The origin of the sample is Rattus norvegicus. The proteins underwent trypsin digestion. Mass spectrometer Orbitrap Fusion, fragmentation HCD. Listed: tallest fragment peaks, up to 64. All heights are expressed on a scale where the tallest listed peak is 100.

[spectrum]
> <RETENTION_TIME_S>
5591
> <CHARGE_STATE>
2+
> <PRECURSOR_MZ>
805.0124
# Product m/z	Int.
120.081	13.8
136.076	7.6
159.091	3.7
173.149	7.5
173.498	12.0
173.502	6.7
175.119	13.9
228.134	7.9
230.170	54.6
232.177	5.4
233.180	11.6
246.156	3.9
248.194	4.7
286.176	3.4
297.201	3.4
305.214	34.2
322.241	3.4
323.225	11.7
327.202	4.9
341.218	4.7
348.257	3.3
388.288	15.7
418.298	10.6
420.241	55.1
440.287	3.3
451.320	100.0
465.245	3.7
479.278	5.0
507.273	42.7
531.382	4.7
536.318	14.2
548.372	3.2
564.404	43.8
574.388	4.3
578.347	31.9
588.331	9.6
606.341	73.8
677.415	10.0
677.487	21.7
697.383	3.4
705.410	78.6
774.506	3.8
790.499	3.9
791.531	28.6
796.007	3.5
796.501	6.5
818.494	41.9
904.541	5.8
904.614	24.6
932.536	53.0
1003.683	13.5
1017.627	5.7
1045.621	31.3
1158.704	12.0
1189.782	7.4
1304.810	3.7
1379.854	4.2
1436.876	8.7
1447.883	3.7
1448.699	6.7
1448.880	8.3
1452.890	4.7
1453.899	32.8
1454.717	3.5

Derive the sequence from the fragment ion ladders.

Precursor m/z = 805.0124, charge = 2+, neutral mass = 1608.010 Da.

y ions in order from the C-terminus, measured from water plus a proton (19.018):
y1 451.320: +432.302 = K(+304.21)
y2 564.404: +113.084 = L/I
y3 677.487: +113.083 = L/I
y4 791.531: +114.044 = N
y5 904.614: +113.083 = L/I
y6 1003.683: +99.069 = V
y ion 1189.782: +186.099 = a gap (could be W, or S + V, in either order)
From the last y ion to the whole peptide (MH+): 419.24 = D with the terminal +304.21

b ladder from the N-terminus, baseline proton = 1.007:
b1 420.241: +419.234 = D with the terminal +304.21
b2 507.273: +87.032 = S
b3 606.341: +99.068 = V
b4 705.410: +99.069 = V
b5 818.494: +113.084 = L/I
b6 932.536: +114.042 = N
b7 1045.621: +113.085 = L/I
b8 1158.704: +113.083 = L/I
Mass difference, last b ion to MH+ minus H2O: 432.30 = K(+304.21)

The match is the peptide [TMTpro]-DSVVLNLLK[TMTpro]. Its calculated mass is 1608.011 Da. Caveat: nothing in these steps tells L from I.

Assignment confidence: 99%
Marked peaks: 228.134 (int(LN)); 286.176 (int(SVV)); 305.214 (tag ion); 327.202 (int(VLN)); 341.218 (int(LNL)); 420.241 (b1); 440.287 (int(VLNL)); 451.320 (y1); 479.278 (a2); 507.273 (b2); 564.404 (y2); 578.347 (a3); 588.331 (b3-18); 606.341 (b3); 677.415 (a4); 677.487 (y3); 705.410 (b4); 774.506 (y4-17); 790.499 (a5); 791.531 (y4); 796.007 (prec-18(2+)); 796.501 (prec-17(2+)); 818.494 (b5); 904.541 (a6); 904.614 (y5); 932.536 (b6); 1003.683 (y6); 1017.627 (a7); 1045.621 (b7); 1158.704 (b8); 1189.782 (y8)